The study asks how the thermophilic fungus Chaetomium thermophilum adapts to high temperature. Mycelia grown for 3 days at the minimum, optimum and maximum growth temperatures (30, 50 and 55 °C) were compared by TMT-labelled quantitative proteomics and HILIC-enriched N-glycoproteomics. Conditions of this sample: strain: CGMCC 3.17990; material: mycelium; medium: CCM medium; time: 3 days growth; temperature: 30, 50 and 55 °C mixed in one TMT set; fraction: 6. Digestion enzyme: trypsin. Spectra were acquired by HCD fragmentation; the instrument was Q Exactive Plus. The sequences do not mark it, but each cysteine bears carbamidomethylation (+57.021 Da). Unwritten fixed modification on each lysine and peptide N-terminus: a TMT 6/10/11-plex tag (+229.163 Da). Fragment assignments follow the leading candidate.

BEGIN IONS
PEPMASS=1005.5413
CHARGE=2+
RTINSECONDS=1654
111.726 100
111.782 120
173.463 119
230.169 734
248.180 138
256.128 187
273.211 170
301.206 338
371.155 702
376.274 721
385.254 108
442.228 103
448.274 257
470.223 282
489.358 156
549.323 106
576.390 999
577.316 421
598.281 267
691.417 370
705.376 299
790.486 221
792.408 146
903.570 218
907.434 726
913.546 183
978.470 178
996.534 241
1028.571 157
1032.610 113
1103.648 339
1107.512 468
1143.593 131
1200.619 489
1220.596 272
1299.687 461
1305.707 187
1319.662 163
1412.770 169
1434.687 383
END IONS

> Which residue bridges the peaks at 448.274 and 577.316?
Measured gap 129.042 versus residue mass 129.043: a match to glutamate (E).

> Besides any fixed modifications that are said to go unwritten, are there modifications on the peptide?
No reportable modification.

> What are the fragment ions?
whole tag 230.169
a1 273.211
b1 301.206
y1 376.274
b2 448.274
y2 489.358
a3 549.323
y3 576.390
b3 577.316
y4 691.417
b4 705.376
y5 790.486
b5 792.408
y6 903.570
b6 907.434
b7 978.470
prec-H2O++ 996.534
y7 1032.610
y8 1103.648
b8 1107.512
b9 1220.596
y10 1305.707
b10 1319.662
b11 1434.687

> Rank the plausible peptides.
1. AFEQSDAELVDSIK, firm, 99%